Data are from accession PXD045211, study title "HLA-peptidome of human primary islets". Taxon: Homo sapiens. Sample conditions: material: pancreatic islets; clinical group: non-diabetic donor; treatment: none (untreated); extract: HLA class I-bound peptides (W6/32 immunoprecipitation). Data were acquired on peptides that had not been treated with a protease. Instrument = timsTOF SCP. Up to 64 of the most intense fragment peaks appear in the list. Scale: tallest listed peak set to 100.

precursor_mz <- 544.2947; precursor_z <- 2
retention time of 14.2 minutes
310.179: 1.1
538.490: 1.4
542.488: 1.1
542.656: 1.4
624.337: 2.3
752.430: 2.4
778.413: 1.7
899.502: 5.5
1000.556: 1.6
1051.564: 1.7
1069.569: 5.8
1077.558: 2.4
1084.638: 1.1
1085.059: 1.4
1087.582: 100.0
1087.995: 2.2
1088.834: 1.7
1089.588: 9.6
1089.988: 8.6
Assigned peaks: 310.179 = y2+; 624.337 = y5+; 752.430 = y6+; 899.502 = y7+; 1000.556 = y8+; 778.413 = b7+; 1087.582 = precursor+
Top candidate: STFKNVTYK
Chance of being right: 90%
Other possibilities: none found
Modified residues: none
Formula: C50H78N12O15
Calculated monoisotopic mass: 1086.5710 Da
Share of listed intensity explained: 75%
Backbone bonds with an ion: 5 of 8
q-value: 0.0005
Taxon: Homo sapiens
Precursor neutral mass: 1086.575 Da
Order not fixed by the main ion series: N5-T7, Y8-K9